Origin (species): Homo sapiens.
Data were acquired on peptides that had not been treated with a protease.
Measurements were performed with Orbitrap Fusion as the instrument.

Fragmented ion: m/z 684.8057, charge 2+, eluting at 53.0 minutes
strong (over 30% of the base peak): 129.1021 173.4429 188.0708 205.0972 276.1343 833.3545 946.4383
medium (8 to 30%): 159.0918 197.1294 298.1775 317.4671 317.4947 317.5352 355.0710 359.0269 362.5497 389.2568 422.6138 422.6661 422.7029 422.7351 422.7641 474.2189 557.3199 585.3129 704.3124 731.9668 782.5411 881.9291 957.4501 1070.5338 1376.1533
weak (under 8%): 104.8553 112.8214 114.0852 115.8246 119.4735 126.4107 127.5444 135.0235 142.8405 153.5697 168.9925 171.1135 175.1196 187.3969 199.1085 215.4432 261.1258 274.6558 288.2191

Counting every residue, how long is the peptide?
11 amino acid residues.

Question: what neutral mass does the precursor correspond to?
Computed: 1367.597 Da. Method: (m/z − 1.00728) × 2.

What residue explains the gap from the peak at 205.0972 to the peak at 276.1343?
Difference 71.0371, in line with alanine (A) (residue mass 71.0371).

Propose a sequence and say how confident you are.
SEKETEELM(ox)AW - 99%

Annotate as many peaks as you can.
[(205.10, "y1"), (946.44, "b8"), (276.13, "y2"), (833.35, "b7"), (159.09, "imm(W)"), (474.22, "b4"), (704.31, "b6")]

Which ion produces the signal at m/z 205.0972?
The ion y1 accounts for m/z 205.0972: the last residue (W), charge 1+.

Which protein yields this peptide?
Heat shock protein 75 kDa, mitochondrial (TRAP1, Q12931), residues 575 to 585.

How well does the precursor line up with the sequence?
Calculated m/z 684.8030 implies an error of +3.9 ppm.

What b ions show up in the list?
b4, b6, b7 and b8.